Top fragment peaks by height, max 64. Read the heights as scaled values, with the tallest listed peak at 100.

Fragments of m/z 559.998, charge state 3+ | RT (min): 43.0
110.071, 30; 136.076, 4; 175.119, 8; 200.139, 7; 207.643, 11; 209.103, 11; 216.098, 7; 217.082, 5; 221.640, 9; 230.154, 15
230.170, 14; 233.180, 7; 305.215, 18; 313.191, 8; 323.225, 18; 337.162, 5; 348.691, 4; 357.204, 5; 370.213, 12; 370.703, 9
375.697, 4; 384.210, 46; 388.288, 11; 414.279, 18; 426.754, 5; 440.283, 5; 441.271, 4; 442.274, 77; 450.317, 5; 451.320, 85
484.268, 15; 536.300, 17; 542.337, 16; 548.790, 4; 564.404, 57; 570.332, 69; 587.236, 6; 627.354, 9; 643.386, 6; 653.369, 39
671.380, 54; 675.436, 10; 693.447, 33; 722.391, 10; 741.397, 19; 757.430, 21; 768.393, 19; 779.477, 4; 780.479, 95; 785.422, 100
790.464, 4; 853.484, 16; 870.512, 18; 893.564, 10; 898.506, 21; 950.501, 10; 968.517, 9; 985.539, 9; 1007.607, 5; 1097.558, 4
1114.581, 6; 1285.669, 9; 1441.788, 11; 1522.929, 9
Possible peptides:
1. [TMTpro]-HQTNISELK[TMTpro]: firm
Modified residues: a TMTpro tag on the N-terminus and a TMTpro tag on K9; Chemical formula: C61[13C]14H126N16[15N]4O22; Calculated monoisotopic mass: 1676.9707 Da; Intensity explained: 76%; Bonds covered: 8 of 8; Observed mass: 1676.972 Da; Order taken from the database: none
Fragment matches:
110.071  immonium H
216.098  int(TN)
217.082  int(SE)
221.640  b1^2
305.215  whole tag
384.210  b4-H2O^2
414.279  a1
442.274  b1
451.320  y1
484.268  b6-H2O^2
542.337  a2
548.790  b7-H2O^2
564.404  y2
570.332  b2
643.386  a3
653.369  b3-H2O
671.380  b3
675.436  y3-H2O
693.447  y3
757.430  a4
768.393  b4-NH3
780.479  y4
785.422  b4
870.512  a5
893.564  y5
898.506  b5
968.517  b6-NH3
985.539  b6
1007.607  y6
1097.558  b7-NH3
1114.581  b7

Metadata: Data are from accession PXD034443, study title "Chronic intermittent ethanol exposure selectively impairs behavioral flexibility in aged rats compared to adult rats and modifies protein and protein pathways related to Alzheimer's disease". The biological source of the sample is Rattus norvegicus. Sample details: material: hippocampus; time: young adult (8 weeks old at start); tmt mix: ethanol gavage and water gavage rats; fraction: 2. The digestion used trypsin. The experiment used Q Exactive HF as its mass spectrometer.